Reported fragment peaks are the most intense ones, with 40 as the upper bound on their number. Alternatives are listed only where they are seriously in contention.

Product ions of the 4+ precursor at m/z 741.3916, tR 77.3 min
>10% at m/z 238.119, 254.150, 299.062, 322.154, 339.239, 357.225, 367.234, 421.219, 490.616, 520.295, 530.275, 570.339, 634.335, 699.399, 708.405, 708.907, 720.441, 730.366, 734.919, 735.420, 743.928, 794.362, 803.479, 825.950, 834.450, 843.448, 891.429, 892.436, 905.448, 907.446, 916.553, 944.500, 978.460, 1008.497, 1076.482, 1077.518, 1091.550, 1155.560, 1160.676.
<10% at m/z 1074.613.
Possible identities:
* GTPVGLIVSHLPFGPTAYFTLC(cam)NVVM(ox)R | high, 90%
Mods: carbamidomethylation on C22 and oxidation on M26 | Calculated mass: 2961.5245 Da | Cleavages seen: 9 of 26 | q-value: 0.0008 | Neutral mass: 2961.537 Da
Ion assignments: b3-H2O = 238.12, internal PVG = 254.15, y2 = 322.15, y3-CH4SO = 357.23, internal PVGL = 367.23, y3 = 421.22, y4 = 520.30, y5 = 634.34, y6-CH4SO = 730.37, y6 = 794.36, y7-CH4SO = 843.45, y7 = 907.45, y8-CH4SO = 944.50, y8 = 1008.50, b11 = 1074.61, y9 = 1155.56

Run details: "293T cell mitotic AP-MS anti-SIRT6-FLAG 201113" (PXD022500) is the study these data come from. Origin (species): Homo sapiens. Recorded for this sample: strain: HEK293T; material: cells; treatment: paclitaxel (mitotic arrest); time: mitosis; medium: DMEM with 10% fetal bovine serum; extract: anti-FLAG immunoprecipitation, in-gel digest. Digest: trypsin. The instrument was Q Exactive HF, and the fragmentation method was HCD.